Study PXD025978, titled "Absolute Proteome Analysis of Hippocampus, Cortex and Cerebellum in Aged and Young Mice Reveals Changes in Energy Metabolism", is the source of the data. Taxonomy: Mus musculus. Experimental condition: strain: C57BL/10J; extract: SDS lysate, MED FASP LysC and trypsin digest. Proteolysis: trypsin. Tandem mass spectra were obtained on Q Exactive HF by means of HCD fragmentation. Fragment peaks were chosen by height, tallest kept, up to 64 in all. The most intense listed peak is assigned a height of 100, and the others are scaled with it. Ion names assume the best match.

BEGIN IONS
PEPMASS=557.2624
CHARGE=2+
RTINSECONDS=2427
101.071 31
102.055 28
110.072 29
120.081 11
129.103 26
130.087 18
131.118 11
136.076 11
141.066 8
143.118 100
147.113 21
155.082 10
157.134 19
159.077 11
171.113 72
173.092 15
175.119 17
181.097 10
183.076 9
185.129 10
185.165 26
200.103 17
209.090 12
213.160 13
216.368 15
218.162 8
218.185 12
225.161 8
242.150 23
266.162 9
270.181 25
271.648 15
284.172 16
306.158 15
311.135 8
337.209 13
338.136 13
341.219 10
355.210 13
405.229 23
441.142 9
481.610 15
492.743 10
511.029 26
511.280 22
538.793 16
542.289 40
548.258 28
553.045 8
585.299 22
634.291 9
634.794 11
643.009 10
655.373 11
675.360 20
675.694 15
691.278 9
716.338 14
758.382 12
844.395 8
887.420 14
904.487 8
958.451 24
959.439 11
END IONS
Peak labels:
y1 175.119
y2 306.158
y3 405.229
y4 542.289
y4^2 271.648
y5 655.373
y6 758.382
y7 887.420
y8^2 492.743
b2-H2O 209.090
b3-H2O 338.136
b4-H2O 441.142
a1 102.055
precursor-H2O^2 548.258
H immonium 110.072
Best match: EPECIHVMR [0.99]
Formula: C46H76N14O14S2; Calculated mass: 1112.5107 Da; Explained intensity: 24%; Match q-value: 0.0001; Protein match: Heat shock 70 kDa protein 12A (Hspa12a, Q8K0U4); Precursor neutral mass: 1112.510 Da; Order not fixed by the main ion series: none
Likely co-fragmented peptide: AVVLQAQNQMTEAHK, charge 3, m/z 556.62; its peaks: y1 147.113, b2 171.113, b3 270.181, y2 284.172, y3 355.210, y5 585.299, y6 716.338, y7 844.395